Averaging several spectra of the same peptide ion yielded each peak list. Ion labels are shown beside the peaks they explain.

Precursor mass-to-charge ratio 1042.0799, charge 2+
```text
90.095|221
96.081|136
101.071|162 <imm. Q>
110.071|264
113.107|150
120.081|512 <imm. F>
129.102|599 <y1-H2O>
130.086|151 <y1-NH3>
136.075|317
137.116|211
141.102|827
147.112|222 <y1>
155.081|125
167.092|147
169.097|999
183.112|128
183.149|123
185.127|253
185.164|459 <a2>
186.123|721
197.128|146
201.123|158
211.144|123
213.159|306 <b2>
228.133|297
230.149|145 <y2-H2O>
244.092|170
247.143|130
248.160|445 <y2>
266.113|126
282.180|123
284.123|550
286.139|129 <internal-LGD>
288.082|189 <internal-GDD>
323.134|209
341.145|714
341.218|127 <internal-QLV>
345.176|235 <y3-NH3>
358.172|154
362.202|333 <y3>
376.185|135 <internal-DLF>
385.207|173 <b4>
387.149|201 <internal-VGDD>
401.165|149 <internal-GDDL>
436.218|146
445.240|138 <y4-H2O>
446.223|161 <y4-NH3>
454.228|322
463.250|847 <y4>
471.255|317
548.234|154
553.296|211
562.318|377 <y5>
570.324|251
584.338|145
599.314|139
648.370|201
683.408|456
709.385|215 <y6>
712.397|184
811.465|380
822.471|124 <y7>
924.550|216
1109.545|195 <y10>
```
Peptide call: VLGDK[Label:13C(6)15N(2)]IQLVGDDLFVTNTK
Match confidence: 99%
Formula: C87[13C]6H155N21[15N]2O30
Share of listed intensity explained: 39%
Protein match: Enolase (eno, P0A6P9)
Location: 307-325
Protein's organism: Escherichia coli
Residues the ladder does not order: V1-L2, G3-D4, K5-V9, G10-D12

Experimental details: Sampled organism(s): Escherichia coli. Fragmentation: HCD.